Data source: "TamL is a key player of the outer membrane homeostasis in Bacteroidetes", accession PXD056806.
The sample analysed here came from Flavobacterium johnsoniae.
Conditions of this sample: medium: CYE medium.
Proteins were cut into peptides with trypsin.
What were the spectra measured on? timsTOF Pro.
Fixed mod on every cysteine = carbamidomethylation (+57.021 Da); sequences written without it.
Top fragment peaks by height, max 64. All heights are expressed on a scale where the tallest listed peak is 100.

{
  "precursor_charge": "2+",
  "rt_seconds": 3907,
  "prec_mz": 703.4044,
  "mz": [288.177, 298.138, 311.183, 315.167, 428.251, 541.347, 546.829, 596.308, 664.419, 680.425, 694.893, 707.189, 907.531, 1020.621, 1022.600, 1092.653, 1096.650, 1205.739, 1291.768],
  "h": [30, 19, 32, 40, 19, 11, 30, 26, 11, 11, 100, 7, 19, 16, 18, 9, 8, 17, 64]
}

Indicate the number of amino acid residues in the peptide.
Residue count: 13.

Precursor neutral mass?
It is 1404.794 Da, since (m/z − 1.00728) × 2 gives that value.

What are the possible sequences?
NSLAIDKIIAGYK - 99%

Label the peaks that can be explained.
298.138 (b3-NH3), 315.167 (b3), 428.251 (b8++), 596.308 (b6-H2O), 664.419 (y6), 694.893 (precursor-NH3++), 907.531 (y8), 1020.621 (y9), 1022.600 (b10-NH3), 1096.650 (b11), 1291.768 (y12)

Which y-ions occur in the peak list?
y6, y8, y9 and y12.

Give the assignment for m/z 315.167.
The ion observed at m/z 315.167 is b3. It represents the first 3 residues (NSL), charge 1+.